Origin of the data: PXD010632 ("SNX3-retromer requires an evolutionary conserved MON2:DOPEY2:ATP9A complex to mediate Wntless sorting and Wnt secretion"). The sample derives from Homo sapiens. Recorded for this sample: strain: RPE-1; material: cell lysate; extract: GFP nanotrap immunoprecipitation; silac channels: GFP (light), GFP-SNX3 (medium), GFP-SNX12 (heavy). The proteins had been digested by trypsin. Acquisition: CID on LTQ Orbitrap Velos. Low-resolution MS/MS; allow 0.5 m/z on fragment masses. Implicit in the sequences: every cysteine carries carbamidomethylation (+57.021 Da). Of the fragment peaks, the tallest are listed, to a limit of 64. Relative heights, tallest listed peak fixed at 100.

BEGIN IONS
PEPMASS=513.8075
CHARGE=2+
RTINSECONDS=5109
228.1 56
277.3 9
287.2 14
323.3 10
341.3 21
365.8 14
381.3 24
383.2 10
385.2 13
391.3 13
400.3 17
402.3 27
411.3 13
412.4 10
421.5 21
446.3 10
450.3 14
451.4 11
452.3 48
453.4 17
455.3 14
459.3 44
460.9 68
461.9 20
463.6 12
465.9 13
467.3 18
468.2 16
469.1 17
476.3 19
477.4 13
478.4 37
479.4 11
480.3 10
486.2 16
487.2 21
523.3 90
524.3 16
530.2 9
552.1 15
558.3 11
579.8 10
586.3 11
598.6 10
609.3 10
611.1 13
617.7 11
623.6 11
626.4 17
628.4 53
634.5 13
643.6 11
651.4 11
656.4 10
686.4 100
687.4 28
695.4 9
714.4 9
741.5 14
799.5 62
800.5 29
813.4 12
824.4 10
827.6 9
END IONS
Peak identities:
  381.3 y3 +SLR(+6)
  452.3 y4 +A
  523.3 y5 +A
  686.4 y6 +Y
  799.5 y7 +L
  400.3 y7 2+
  228.1 b2 +LN
  341.3 b3 +L
  323.3 b3-H2O
  487.2 b4-NH3
  558.3 b5-NH3
  628.4 b6-H2O
  453.4 y4 isotope
  524.3 y5 isotope
  687.4 y6 isotope
  800.5 y7 isotope
Candidate: LNLYAASLR(+6)
Match confidence: confident, 99%
Modifications: a heavy SILAC label on R9
Theoretical neutral mass: 1025.5965 Da
Precursor mass error: +3.8 ppm
Bonds covered: 5 of 8
Source protein: Golgi-specific brefeldin A-resistance guanine nucleotide exchange factor 1 (GBF1, Q92538)
Residues whose order the peaks leave open: L1-N2, S7-R9